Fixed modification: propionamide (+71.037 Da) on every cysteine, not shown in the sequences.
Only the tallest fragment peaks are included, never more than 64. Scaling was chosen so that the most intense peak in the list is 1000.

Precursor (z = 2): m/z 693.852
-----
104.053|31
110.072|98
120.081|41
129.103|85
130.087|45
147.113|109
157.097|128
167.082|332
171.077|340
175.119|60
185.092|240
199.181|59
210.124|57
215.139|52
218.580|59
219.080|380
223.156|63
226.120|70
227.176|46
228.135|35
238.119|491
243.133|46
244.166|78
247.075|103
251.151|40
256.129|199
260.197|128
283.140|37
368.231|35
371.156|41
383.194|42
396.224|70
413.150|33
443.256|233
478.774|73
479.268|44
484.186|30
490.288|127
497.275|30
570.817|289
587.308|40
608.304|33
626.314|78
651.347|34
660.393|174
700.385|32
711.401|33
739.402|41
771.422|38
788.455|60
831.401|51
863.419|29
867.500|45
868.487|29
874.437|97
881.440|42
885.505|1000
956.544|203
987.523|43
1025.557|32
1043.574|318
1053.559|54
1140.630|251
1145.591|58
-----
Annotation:
147.113 → y1
260.197 → y2
490.288 → y4
660.393 → y6
788.455 → y7
885.505 → y8
443.256 → y8++
956.544 → y9
478.774 → y9++
1043.574 → y10
1140.630 → y11
570.817 → y11++
247.075 → b2
129.103 → y1-H2O
130.087 → y1-NH3
771.422 → y7-NH3
867.500 → y8-H2O
1025.557 → y10-H2O
413.150 → b4-H2O
484.186 → b5-H2O
219.080 → a2
157.097 → internal PS-CO
167.082 → internal PS-H2O
185.092 → internal PS
215.139 → internal LT
226.120 → internal PQ
238.119 → internal PSA-H2O
243.133 → internal EL
256.129 → internal PSA
283.140 → internal PQG
396.224 → internal PQGL
497.275 → internal PQGLT
626.314 → internal PQGLTE
104.053 → imm. M
Proposed peptides:
* DMPSAPQGLTELK - 0.99
Mods: none; Molecular formula: C59H99N15O21S; Backbone bonds with an ion: 9 of 12; Measured neutral mass: 1385.689 Da

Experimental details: Digested with trypsin. Note that the instrument was Q Exactive.